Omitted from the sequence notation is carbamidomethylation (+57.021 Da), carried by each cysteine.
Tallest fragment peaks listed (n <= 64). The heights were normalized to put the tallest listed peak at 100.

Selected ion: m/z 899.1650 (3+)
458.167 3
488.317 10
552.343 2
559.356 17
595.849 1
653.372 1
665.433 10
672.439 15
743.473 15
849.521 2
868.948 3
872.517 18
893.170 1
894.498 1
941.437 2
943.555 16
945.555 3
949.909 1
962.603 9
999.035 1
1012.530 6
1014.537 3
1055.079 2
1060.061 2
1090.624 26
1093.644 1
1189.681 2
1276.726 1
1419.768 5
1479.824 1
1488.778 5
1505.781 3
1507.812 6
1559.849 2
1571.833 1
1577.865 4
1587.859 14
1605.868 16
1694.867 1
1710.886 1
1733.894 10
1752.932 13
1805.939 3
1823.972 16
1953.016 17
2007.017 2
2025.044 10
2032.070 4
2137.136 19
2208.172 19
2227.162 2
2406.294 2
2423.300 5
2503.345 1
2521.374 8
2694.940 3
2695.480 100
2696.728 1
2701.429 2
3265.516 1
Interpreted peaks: 488.317: y3, 559.356: y4, 672.439: y5, 743.473: y6, 872.517: y7, 943.555: y8, 1090.624: y9, 1276.726: y11, 1733.894: y15, 2227.162: y20, 665.433: b6, 849.521: b8, 962.603: b9, 1419.768: b13, 1605.868: b15, 1752.932: b16, 1823.972: b17, 1953.016: b18, 1012.530: b19++, 2137.136: b20, 2208.172: b21, 2521.374: b23, 1488.778: b14-H2O, 1587.859: b15-H2O, 2007.017: b19-NH3, 1060.061: b20-H2O++, 2503.345: b23-H2O, 1577.865: a15, 893.170: prec-H2O+++, 2695.480: prec, 458.167: PNMD internal
Best candidate: ILNKPVPSLPNMDSVFAEAIAK[hydroxyisobutyryl]VR
Probability correct: 90%
Close rivals: n/a
PTMs: hydroxyisobutyrylation on K22
Theoretical neutral mass: 2694.4779 Da
Error: -1.7 ppm
Bond coverage: 13 of 23
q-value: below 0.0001
From protein: Peroxisomal bifunctional enzyme (Ehhadh, Q9DBM2)
Protein positions: 196-219
Species: Mus musculus
Precursor neutral mass: 2694.473 Da

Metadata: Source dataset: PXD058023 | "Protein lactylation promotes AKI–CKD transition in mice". The sample originates from Mus musculus. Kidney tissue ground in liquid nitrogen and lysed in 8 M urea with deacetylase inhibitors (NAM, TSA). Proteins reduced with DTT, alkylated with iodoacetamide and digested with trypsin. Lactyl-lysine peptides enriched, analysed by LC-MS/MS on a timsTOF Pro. The sample was digested using trypsin. The measurements were made on timsTOF Pro. Fragment m/z values are singly charged equivalents where a charge could be assigned, and as recorded otherwise.